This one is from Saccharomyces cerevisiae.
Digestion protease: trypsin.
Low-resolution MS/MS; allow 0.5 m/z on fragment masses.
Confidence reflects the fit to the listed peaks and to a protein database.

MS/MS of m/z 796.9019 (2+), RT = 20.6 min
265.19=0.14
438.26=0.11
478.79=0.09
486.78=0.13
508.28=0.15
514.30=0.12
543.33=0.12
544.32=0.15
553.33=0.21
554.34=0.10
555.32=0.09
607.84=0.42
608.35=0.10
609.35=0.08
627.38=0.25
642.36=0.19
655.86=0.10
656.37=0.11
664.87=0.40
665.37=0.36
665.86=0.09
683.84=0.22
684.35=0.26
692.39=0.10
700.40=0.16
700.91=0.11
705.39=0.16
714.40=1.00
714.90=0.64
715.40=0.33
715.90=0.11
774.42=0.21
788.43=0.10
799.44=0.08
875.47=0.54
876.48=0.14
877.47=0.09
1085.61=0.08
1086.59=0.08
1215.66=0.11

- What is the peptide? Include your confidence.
  - RVEEIM[+15.9949]TPIENVF [very high, 99%]

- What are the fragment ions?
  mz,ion
265.19,y2
438.26,b7²⁺
486.78,b8²⁺
508.28,y4
514.30,b4
543.33,b9²⁺
607.84,b10²⁺
627.38,b5
664.87,b11²⁺
700.40,y6-H2O
714.40,b12²⁺
774.42,b6
875.47,b7
876.48,b7 isotope
1085.61,b9